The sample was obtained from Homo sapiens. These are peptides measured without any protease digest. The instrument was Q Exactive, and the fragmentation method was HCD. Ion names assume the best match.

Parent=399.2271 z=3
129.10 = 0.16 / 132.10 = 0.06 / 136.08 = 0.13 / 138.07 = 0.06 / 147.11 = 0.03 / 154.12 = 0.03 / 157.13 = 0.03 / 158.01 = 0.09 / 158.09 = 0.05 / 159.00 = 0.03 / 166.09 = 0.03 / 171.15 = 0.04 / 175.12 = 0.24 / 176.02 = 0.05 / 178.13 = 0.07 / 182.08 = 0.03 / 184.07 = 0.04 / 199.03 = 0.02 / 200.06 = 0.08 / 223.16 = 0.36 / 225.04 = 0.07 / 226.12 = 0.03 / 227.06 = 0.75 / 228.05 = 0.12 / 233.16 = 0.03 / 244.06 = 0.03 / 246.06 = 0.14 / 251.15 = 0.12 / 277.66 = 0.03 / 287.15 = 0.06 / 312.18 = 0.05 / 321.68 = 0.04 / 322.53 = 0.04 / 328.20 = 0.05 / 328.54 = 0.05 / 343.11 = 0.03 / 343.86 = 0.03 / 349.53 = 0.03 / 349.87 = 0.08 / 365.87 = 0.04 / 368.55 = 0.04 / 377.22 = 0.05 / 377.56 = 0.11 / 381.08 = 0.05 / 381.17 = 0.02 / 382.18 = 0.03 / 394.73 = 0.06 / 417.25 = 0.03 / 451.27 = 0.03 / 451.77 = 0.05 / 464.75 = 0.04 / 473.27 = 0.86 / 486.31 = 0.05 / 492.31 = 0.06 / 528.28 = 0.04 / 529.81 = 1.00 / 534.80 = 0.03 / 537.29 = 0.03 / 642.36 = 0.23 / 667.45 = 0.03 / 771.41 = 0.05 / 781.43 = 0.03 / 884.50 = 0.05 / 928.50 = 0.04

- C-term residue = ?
  Arginine [R].

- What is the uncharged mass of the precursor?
  Applying (m/z − 1.00728) × 3 yields 1194.659 Da.

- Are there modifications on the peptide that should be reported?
  Negative.

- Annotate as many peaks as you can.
  158.09 (y1-NH3), 175.12 (y1), 223.16 (a2), 226.12 (int PQ), 251.15 (b2), 277.66 (b4++), 321.68 (y5++), 417.25 (y3), 464.75 (y7-NH3++), 473.27 (y7++), 528.28 (y4-NH3), 529.81 (y8++), 537.29 (b4-NH3), 642.36 (y5), 781.43 (y6-NH3), 928.50 (y7-NH3)

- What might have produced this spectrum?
  #1 HIFRPQIER - 0.99

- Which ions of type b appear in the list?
  b2 and b4.